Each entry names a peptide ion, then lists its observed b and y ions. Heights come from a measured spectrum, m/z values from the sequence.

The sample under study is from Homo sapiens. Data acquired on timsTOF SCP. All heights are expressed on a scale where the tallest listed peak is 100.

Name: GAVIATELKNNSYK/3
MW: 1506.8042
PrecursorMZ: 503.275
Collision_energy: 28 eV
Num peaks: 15
228.1343 88 b3
397.2082 93 y3
498.2614 100 y8++
511.2511 41 y4
548.7853 82 y9++
584.3038 89 y10++
625.2940 80 y5
640.8459 92 y11++
681.3566 45 b13++
690.3801 87 y12++
753.3890 48 y6
755.4298 71 b8
866.4730 50 y7
995.5156 72 y8
1167.6005 33 y10

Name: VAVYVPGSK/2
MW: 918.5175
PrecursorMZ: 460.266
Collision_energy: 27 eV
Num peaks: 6
291.1663 100 y3
388.2191 42 y4
487.2875 34 y5
650.3508 75 y6
749.4192 79 y7
820.4564 56 y8

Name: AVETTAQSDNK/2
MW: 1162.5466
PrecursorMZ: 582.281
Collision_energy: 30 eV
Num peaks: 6
502.2508 70 b5
591.2733 78 y5
662.3104 77 y6
763.3581 38 y7
864.4058 100 y8
993.4484 82 y9

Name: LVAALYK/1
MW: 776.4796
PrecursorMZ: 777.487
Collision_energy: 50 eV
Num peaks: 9
284.1969 54 b3
310.1761 33 y2
355.2340 100 b4
423.2602 42 y3
468.3181 20 b5
494.2973 53 y4
565.3344 36 y5
631.3813 21 b6
664.4028 32 y6

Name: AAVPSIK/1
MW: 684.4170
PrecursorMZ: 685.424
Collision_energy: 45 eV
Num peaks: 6
260.1969 36 y2
339.2027 22 b4
347.2289 27 y3
426.2347 14 b5
444.2816 100 y4
543.3501 17 y5

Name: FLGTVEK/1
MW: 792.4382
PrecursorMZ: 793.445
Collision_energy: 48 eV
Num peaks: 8
261.1598 84 b2
276.1554 100 y2
375.2238 68 y3
419.2289 66 b4
476.2715 59 y4
518.2973 80 b5
533.2930 67 y5
646.3770 45 y6

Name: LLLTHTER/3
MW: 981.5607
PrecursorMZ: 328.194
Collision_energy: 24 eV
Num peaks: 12
203.1082 2 y3++
227.1754 3 b2
271.6377 28 y4++
304.1616 19 y2
322.1616 18 y5++
340.2595 1 b3
378.7036 17 y6++
405.2092 100 y3
435.2456 3 y7++
542.2681 94 y4
643.3158 91 y5
756.3999 27 y6

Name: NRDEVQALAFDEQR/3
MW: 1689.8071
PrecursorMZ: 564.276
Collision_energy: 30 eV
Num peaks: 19
303.1775 36 y2
307.6483 45 b5++
371.6776 55 b6++
386.1783 37 b3
407.1961 56 b7++
432.2201 33 y3
515.2208 80 b4
539.2698 33 y9++
547.2471 87 y4
614.2892 100 b5
694.3155 97 y5
742.3478 51 b6
765.3526 78 y6
788.8893 54 y13++
813.3849 45 b7
878.4366 50 y7
926.4690 22 b8
949.4738 28 y8
997.5062 24 b9

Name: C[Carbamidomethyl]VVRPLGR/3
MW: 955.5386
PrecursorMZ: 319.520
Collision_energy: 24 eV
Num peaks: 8
232.1404 24 y2
258.1416 28 b4++
299.6928 37 y5++
345.2245 22 y3
349.2270 46 y6++
398.7612 34 y7++
442.2773 100 y4
515.2759 15 b4

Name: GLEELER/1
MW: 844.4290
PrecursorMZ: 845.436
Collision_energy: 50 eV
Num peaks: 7
300.1554 92 b3
304.1616 90 y2
417.2456 73 y3
429.1980 94 b4
542.2820 74 b5
546.2882 100 y4
675.3308 78 y5

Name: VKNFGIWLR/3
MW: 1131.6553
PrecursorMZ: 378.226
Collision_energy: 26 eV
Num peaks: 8
288.2030 52 y2
474.2823 100 y3
546.3035 41 b5
587.3664 53 y4
644.3879 35 y5
659.3875 41 b6
791.4563 36 y6
905.4992 26 y7

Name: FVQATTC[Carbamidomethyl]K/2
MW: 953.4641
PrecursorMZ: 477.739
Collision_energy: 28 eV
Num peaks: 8
307.1435 53 y2
375.2027 63 b3
408.1911 69 y3
509.2388 49 y4
547.2875 76 b5
580.2759 55 y5
708.3345 100 y6
807.4029 56 y7

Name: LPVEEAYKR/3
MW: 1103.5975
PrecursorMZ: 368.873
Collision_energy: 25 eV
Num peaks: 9
303.2139 70 y2
333.6821 85 y5++
398.2034 73 y6++
447.7376 100 y7++
466.2773 72 y3
537.3143 59 y4
666.3569 98 y5
795.3995 100 y6
894.4680 69 y7